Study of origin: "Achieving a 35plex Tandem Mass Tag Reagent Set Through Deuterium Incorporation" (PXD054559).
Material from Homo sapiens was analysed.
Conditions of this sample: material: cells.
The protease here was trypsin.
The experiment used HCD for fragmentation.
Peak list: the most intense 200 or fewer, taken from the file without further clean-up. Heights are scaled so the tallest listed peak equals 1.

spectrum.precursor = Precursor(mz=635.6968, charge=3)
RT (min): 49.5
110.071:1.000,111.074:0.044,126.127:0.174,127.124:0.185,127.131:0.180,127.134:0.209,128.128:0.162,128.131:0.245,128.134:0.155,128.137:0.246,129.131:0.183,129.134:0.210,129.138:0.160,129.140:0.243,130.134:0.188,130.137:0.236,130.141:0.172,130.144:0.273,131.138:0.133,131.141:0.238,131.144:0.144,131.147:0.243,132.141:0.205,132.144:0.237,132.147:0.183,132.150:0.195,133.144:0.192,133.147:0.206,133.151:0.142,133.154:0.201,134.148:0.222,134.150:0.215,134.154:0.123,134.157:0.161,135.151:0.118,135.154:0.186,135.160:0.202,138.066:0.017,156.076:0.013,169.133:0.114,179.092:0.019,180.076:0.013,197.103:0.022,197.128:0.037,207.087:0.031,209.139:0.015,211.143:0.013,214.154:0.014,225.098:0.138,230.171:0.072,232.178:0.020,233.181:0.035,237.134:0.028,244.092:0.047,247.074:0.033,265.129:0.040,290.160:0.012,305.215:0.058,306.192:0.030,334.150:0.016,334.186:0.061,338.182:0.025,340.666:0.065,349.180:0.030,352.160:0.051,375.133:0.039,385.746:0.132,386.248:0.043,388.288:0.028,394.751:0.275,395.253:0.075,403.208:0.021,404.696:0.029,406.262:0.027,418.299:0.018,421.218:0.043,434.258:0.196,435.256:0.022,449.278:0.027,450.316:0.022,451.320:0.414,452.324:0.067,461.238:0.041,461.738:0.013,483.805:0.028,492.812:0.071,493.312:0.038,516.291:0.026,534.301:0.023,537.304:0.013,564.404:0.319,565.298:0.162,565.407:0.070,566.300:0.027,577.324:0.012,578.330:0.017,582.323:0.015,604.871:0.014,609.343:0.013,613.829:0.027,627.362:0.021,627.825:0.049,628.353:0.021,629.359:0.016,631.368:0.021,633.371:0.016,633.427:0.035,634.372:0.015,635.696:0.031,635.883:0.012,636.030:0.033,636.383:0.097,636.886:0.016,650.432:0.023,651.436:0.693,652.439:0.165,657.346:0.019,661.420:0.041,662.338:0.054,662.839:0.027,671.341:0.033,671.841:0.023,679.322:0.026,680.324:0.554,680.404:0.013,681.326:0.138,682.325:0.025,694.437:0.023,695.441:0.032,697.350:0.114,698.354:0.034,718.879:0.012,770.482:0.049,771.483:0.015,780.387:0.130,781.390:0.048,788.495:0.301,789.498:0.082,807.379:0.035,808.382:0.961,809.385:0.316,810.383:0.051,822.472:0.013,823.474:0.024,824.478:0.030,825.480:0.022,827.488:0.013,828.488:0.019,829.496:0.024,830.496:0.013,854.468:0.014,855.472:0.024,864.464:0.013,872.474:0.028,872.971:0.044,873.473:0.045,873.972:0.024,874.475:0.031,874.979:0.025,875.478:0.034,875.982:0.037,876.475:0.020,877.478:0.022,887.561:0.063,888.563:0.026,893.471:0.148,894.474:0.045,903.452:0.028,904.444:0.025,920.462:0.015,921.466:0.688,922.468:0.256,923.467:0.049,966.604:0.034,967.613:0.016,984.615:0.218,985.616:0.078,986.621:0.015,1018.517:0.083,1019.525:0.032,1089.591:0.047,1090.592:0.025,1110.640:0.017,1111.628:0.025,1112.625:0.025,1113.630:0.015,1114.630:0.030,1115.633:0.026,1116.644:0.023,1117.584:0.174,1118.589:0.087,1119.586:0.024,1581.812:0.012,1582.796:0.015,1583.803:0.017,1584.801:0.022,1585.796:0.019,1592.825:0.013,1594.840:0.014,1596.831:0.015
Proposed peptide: (tmtpro)-EMDQLPVHSIK(tmtpro) 99%
PTMs: a TMTpro tag on the N-terminus and a TMTpro tag on K11
Molecular formula: C72[13C]14H143N17[15N]4O24S
Error: -0.0 ppm
Cleavages seen: 10 of 10
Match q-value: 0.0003
Protein: General transcription factor 3C polypeptide 4 (GTF3C4, Q9UKN8)
Residues: 365-375
Organism: Homo sapiens
Neutral mass: 1904.069 Da
Fragment assignments: immonium H = 110.07, b4 = 808.38, y3 = 651.44, b5 = 921.47, b3 = 680.32, y1 = 451.32, y2 = 564.40, b4 isotope = 809.39, y4 = 788.50, y4 2+ = 394.75, reporter = 130.14, b5 isotope = 922.47, reporter = 128.14, reporter = 128.13, reporter = 131.15, reporter = 129.14, reporter = 131.14, reporter = 132.14, reporter = 130.14, reporter = 134.15, y6 = 984.62, reporter = 134.15, reporter = 129.13, reporter = 127.13, reporter = 133.15, reporter = 132.14, reporter = 135.16, reporter = 133.15, b1 = 434.26, reporter = 132.15, reporter = 133.14, reporter = 130.13, reporter = 135.15, reporter = 127.12, reporter = 132.15, reporter = 129.13, reporter = 127.13, reporter = 126.13, b7 = 1117.58, reporter = 130.14, y3 isotope = 652.44, reporter = 128.13, b2 = 565.30, reporter = 134.16, reporter = 129.14, reporter = 128.13, a5 = 893.47, reporter = 131.14, reporter = 133.15, b3 isotope = 681.33, HS internal = 225.10, reporter = 131.14, y4-H2O 2+ = 385.75, a4 = 780.39, reporter = 134.15, reporter = 135.15, PV-CO internal = 169.13, b7 isotope = 1118.59, b6 = 1018.52, y4 isotope = 789.50, y6 isotope = 985.62, y4 2+ isotope = 395.25, y6 2+ = 492.81, y2 isotope = 565.41, y1 isotope = 452.32, y5 = 887.56, PVH internal = 334.19, cleaved tag = 305.22, b9-H2O 2+ = 662.34, b4 2nd isotope = 810.38, y4-H2O = 770.48, b5 2nd isotope = 923.47, b8 2+ = 627.83, a4 isotope = 781.39, a7 = 1089.59, DQ internal = 244.09, a5 isotope = 894.47, immonium H isotope = 111.07, y4-H2O 2+ isotope = 386.25, PVHS internal = 421.22, MDQ internal = 375.13, y6 2+ isotope = 493.31, PV internal = 197.13, y3-H2O = 633.43, y6-H2O = 966.60, b9 2+ = 671.34, MD internal = 247.07, p 3+ isotope = 636.03, b6 isotope = 1019.53, p 3+ = 635.70, HS-H2O internal = 207.09, y6-H2O 2+ = 483.81, VH internal = 237.13, b5-H2O = 903.45, b2 isotope = 566.30, a1 = 406.26, b9-H2O 2+ isotope = 662.84, y5 isotope = 888.56, a7 isotope = 1090.59, b5-NH3 = 904.44, b3 2nd isotope = 682.33, HSI internal = 338.18, b7 2nd isotope = 1119.59, PVHSI internal = 534.30, b9 2+ isotope = 671.84, HS-CO internal = 197.10, y6-H2O isotope = 967.61, VH-CO internal = 209.14, y6 2nd isotope = 986.62, y4-H2O isotope = 771.48, y8-NH3 2+ = 604.87, a2 = 537.30, LP internal = 211.14, b10-H2O 2+ = 718.88